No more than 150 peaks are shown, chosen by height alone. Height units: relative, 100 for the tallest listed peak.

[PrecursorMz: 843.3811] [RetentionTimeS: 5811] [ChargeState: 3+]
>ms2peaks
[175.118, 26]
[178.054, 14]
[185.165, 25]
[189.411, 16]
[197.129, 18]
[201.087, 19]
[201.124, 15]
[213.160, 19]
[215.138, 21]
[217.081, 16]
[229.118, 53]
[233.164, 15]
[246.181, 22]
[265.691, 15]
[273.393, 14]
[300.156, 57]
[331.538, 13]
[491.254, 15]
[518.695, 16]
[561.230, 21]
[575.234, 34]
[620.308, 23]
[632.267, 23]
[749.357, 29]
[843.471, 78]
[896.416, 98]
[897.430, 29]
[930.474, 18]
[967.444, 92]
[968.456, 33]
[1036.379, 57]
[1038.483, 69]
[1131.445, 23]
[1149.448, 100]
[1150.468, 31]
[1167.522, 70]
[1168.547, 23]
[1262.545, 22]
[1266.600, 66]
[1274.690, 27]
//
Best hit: EDLC(cam)KDC(cam)DLIVEAAFEDMQVK - 0.99
Elemental formula: C106H170N26O39S3
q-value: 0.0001
Residues whose order the peaks leave open: E1-D8, D17-Q19, V20-K21
Marked peaks: 185.17 is int IV-CO, 201.09 is int EA, 201.12 is int DL-CO, 213.16 is int IV, 217.08 is a2, 229.12 is int DL, 246.18 is y2, 300.16 is int VEA, 518.70 is b8^2+, 575.23 is b9^2+, 620.31 is y5, 749.36 is y6, 896.42 is y7, 967.44 is y8, 1036.38 is b8, 1038.48 is y9, 1131.45 is b9-H2O, 1149.45 is b9, 1167.52 is y10, 1262.55 is b10, 1266.60 is y11

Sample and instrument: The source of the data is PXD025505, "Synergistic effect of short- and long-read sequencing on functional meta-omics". The study compares short-read, long-read and hybrid metagenomic assemblies for gene and protein prediction. For one human fecal sample from a healthy volunteer, metatranscriptomic and metaproteomic data were used to check the metagenome-based protein predictions. The single metaproteomic run is searched against the predicted protein databases. Enzyme used for proteolysis: trypsin. The mass spectrometer was Q Exactive HF.